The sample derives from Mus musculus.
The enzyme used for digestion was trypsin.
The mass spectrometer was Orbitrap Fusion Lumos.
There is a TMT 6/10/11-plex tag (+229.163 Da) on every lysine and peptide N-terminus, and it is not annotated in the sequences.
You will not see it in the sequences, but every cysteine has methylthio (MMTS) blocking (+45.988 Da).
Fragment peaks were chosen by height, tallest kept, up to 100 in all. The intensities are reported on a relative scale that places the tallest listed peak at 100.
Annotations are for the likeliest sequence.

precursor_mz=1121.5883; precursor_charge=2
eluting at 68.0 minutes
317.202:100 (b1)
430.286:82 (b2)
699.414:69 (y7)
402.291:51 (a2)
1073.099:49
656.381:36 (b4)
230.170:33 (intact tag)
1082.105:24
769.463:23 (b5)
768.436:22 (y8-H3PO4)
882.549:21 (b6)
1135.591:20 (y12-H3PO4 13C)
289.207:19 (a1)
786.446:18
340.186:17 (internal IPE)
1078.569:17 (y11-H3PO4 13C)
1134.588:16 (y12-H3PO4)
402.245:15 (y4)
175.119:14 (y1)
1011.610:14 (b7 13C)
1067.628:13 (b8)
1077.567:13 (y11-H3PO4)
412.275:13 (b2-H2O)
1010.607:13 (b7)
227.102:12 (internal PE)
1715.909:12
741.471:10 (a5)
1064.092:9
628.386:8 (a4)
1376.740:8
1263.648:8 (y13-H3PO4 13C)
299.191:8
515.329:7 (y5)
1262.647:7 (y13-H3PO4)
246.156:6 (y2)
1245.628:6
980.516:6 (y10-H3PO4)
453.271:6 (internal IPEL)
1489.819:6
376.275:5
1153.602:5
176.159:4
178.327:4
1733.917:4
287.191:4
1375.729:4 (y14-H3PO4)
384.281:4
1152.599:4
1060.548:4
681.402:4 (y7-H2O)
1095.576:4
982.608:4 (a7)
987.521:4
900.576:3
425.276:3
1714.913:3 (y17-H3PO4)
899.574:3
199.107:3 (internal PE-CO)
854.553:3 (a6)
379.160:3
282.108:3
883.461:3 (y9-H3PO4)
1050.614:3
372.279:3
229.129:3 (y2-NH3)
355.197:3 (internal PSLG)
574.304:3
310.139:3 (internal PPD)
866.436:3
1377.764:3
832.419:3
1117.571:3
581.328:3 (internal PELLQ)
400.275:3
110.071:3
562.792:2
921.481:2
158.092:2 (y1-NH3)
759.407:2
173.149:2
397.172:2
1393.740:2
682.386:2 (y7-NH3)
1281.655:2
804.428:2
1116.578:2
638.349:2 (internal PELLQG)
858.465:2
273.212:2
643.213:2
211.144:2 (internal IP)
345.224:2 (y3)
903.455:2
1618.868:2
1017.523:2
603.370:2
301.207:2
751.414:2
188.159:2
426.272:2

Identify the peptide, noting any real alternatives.
SIPELLQGPPDS[Phospho]PSLGVAR, probability 0.99

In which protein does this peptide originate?
Obscurin (Obscn, A2AAJ9), residues 7710 to 7728.

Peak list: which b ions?
b1, b2, b4, b5, b6, b7 and b8.